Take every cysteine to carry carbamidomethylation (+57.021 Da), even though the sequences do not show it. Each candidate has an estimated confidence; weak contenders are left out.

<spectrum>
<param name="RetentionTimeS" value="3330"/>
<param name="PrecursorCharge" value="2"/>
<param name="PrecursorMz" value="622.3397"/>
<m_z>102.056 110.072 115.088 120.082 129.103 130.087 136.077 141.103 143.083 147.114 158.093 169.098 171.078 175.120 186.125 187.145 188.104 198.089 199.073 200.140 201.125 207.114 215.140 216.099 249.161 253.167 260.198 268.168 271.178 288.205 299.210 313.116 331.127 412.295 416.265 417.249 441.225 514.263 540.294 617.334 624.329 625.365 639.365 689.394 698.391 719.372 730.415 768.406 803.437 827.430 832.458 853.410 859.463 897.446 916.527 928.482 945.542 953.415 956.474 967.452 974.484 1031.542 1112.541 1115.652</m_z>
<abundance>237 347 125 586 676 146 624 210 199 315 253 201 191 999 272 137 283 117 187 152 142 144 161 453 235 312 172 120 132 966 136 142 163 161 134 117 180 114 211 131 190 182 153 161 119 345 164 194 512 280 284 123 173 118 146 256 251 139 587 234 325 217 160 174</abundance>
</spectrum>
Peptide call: IRDELAEELR
Confidence in the match: firm, 99%
Could also be: none
Modifications: none
Elemental formula: C52H90N16O19
Calculated mass: 1242.6568 Da
Precursor mass error: +6.5 ppm
Share of listed intensity explained: 32%
Taxon: Candida albicans
Peak labels: imm. E (102.056) | y1-NH3+ (158.093) | y1+ (175.120) | b2-NH3+ (253.167) | y2-NH3+ (271.178) | y2+ (288.205) | y3+ (417.249) | b4+ (514.263) | y5+ (617.334) | b6+ (698.391) | y6+ (730.415) | b7+ (827.430) | y7+ (859.463) | a8+ (928.482) | b8+ (956.474) | y8+ (974.484)

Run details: Sample: Candida albicans. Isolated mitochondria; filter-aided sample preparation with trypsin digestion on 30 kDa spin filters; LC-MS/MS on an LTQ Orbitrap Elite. Experimental condition: material: isolated mitochondria; extract: FASP trypsin digest. Protein cleavage by trypsin. How were the spectra acquired? On LTQ Orbitrap Elite, using HCD.